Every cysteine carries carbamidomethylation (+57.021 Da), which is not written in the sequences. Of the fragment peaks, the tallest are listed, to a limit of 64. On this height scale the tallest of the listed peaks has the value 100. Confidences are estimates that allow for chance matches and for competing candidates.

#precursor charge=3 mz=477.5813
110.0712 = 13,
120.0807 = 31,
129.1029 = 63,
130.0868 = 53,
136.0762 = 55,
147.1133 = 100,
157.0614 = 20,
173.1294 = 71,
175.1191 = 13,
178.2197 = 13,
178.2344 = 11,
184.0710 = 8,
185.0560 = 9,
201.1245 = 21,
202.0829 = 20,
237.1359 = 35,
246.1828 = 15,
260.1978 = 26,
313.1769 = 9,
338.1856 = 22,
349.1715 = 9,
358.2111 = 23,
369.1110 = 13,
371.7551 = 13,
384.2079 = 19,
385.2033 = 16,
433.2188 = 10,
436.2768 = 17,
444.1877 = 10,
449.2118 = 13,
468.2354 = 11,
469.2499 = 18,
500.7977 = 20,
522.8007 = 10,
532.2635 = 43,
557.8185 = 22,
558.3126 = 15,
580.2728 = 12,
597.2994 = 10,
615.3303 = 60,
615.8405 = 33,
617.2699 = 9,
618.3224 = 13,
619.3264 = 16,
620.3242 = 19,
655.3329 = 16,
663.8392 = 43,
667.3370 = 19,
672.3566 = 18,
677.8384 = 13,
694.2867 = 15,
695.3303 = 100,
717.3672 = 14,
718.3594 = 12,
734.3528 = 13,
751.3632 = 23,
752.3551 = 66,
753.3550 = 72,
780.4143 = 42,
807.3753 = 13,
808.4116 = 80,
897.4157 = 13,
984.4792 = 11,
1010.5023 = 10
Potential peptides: {"SNDNEERLQVVK": "99%"}
Molecular formula: C58H99N19O23 | Calculated monoisotopic mass: 1429.7161 Da | Matched intensity: 32% | Cleavages seen: 9 of 11 | Species: Mus musculus | Neutral mass: 1429.722 Da | Order taken from the database: R7-Q9
Fragment ions:
129.1029  y1-H2O+
130.0868  y1-NH3+
147.1133  y1+
173.1294  y3++
184.0710  b2-H2O+
185.0560  b2-NH3+
202.0829  b2+
246.1828  y2+
371.7551  y6++
436.2768  y7++
500.7977  y8++
557.8185  y9++
615.3303  y10++
663.8392  y11-NH3++
672.3566  y11++

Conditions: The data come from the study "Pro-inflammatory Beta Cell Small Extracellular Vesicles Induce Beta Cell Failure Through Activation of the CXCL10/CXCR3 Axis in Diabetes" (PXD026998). This sample is of Mus musculus origin. The sample: strain: MIN6; material: small extracellular vesicles from beta cells; treatment: pro-inflammatory cytokines. The proteins were cleaved with trypsin. Note that the data were acquired on Orbitrap Fusion Lumos with HCD fragmentation.